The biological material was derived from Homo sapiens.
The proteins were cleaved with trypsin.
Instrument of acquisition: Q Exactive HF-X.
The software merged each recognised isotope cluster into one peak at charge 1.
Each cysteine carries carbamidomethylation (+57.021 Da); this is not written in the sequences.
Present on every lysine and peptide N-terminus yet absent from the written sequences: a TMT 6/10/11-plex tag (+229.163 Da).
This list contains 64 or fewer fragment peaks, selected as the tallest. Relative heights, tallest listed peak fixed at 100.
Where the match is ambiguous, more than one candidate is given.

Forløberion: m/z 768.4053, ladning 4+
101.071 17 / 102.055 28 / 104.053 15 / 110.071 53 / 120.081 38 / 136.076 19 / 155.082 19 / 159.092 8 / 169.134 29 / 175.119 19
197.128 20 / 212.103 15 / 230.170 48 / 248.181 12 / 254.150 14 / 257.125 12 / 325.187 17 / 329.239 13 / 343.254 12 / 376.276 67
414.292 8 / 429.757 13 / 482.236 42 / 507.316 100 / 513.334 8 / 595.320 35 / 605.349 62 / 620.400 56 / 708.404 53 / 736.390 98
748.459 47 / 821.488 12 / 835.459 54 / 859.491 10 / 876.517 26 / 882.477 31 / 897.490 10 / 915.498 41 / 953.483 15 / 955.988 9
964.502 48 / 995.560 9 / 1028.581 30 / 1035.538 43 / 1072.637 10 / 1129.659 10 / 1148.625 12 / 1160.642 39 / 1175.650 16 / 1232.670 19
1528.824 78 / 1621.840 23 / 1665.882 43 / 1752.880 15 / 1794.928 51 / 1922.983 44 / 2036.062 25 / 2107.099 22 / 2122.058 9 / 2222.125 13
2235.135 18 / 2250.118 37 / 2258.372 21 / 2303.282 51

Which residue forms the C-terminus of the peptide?
Arginine (R).

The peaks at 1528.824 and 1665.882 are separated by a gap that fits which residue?
Delta = 137.058; match: histidine (H) (residue mass 137.059).

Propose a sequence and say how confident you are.
VFEMVEALQEHPRDPNQILIGYSR
Conf.: 99%

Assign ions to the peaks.
imm(Q) 101.071
imm(E) 102.055
imm(M) 104.053
imm(H) 110.071
imm(F) 120.081
imm(Y) 136.076
y(1) 175.119
internal-PN 212.103
cleaved tag 230.170
b(1) 329.239
y(4) 482.236
y(5) 595.320
b(3) 605.349
y(6) 708.404
b(4) 736.390
y(7) 821.488
b(5) 835.459
y(16)-NH3++ 953.483
b(14)++ 955.988
b(6) 964.502
b(7) 1035.538
b(8) 1148.625
y(10) 1160.642
y(13) 1528.824
y(14) 1665.882
y(15) 1794.928
y(16) 1922.983
y(17) 2036.062
y(18) 2107.099
b(16) 2122.058
a(17) 2222.125
b(17) 2250.118

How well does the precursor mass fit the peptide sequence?
Calculated m/z 768.4050 implies an error of +0.4 ppm.